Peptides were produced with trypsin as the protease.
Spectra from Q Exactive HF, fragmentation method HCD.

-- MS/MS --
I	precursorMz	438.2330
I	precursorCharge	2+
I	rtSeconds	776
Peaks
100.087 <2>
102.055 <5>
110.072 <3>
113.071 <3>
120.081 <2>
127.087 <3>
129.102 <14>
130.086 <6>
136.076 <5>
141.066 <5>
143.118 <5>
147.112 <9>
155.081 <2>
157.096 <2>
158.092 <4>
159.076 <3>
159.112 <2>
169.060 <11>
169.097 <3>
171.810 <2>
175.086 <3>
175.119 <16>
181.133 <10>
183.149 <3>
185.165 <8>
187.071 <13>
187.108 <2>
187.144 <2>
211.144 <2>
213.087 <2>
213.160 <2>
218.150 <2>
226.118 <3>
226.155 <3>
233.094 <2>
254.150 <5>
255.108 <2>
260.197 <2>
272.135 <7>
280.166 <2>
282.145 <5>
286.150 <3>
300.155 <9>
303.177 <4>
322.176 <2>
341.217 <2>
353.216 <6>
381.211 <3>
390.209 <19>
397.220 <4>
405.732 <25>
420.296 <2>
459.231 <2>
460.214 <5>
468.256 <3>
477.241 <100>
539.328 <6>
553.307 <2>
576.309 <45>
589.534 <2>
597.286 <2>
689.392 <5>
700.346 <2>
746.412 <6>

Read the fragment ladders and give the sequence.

Neutral precursor mass: 874.451 Da, from m/z 438.2330 at charge 2+.

y series, read from the C-terminus, starting from water plus a proton (19.018):
y1 175.119: +156.101 = R
y2 303.177: +128.058 = Q
y3 390.209: +87.032 = S
y4 477.241: +87.032 = S
y5 576.309: +99.068 = V
y6 689.392: +113.083 = L/I
y7 746.412: +57.020 = G
Intact peptide (MH+) less the final y ion: 129.05 = E

b series, N-terminal end first, starting from the mass of a proton (1.007):
b ion 187.071: +186.064 = a mass that would fit W, or A + D, or E + G
b ion 300.155: +113.084 = L/I

The matching sequence is EGLVSSQR, which has a calculated mass of 874.451 Da. The ladders do not distinguish L from I.

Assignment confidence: very high
Fragment ions: 175.119 -> y1, 303.177 -> y2, 390.209 -> y3, 477.241 -> y4, 576.309 -> y5, 689.392 -> y6, 746.412 -> y7, 187.071 -> b2, 300.155 -> b3, 158.092 -> y1-NH3, 286.150 -> y2-NH3, 459.231 -> y4-H2O, 460.214 -> y4-NH3, 169.060 -> b2-H2O, 282.145 -> b3-H2O, 381.211 -> b4-H2O, 102.055 -> a1, 159.076 -> a2, 159.112 -> int. VS-CO, 169.097 -> int. VS-H2O, 185.165 -> int. LV-CO, 187.108 -> int. VS, 213.160 -> int. LV